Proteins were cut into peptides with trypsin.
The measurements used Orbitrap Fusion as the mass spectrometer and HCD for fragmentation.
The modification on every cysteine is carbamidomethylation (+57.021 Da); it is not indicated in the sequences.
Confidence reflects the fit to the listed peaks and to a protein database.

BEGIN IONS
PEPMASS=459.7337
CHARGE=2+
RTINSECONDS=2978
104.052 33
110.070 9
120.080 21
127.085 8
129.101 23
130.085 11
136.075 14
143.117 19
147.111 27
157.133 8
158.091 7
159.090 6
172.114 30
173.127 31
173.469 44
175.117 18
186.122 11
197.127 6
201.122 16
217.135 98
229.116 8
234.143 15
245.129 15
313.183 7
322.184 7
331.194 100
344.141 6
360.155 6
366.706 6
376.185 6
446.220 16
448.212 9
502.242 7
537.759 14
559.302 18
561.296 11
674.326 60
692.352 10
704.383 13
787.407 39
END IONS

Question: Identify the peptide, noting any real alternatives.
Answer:
1) MLDIDPSK (confident)

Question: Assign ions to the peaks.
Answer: imm. M (104.05), y1-H2O (129.10), y1-NH3 (130.09), y1 (147.11), int LD-CO (201.12), a2 (217.14), int LD (229.12), y2 (234.14), b2 (245.13), y3-H2O (313.18), y3 (331.19), int DID (344.14), b3 (360.16), y4 (446.22), y5 (559.30), y6 (674.33), y7 (787.41)

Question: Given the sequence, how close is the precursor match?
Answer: Error 0.0 ppm vs. calculated m/z 459.7337.

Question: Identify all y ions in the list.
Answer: y1, y2, y3, y4, y5, y6 and y7.

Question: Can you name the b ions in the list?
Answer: b2 and b3.